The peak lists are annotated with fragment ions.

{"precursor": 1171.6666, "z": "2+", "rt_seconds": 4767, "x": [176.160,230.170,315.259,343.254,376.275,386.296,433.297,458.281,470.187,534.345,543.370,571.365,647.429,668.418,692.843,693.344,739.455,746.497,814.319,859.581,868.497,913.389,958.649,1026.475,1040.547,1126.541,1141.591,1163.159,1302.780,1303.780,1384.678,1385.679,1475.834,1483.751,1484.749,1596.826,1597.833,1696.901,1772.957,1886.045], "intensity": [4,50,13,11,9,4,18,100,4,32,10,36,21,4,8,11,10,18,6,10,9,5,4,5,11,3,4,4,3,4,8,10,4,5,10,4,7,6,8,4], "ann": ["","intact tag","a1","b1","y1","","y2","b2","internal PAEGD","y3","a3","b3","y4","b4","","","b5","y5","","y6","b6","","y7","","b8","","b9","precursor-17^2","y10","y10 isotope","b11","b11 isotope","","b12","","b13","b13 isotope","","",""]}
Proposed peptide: [TMT6plex]-IDLPAEGDTNEVIVITGK[TMT6plex]
Probability correct: 99%
Not ruled out: none close
Modifications: a TMT 6/10/11-plex tag on the N-terminus and a TMT 6/10/11-plex tag on K18; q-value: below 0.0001; Protein match: Drosophila dodeca-satellite protein 1 (Dp1, Q9U982); Residues: 630-647; Organism: Drosophila melanogaster; Order not fixed by the main ion series: G7-D8, N10-E11

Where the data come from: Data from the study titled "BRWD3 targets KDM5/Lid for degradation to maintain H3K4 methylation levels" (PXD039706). The biological material was derived from Drosophila melanogaster. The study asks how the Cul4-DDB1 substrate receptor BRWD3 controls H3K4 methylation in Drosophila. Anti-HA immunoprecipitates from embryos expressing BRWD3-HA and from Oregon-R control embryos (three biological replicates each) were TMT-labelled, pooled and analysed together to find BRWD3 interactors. The sample: material: embryos; time: 18-24 h after egg laying; extract: anti-HA immunoprecipitation; mixed conditions: BRWD3-HA IP and Oregon-R control IP, 3 replicates each. Digestion enzyme: trypsin. Instrument: Orbitrap Fusion (fragmentation by HCD).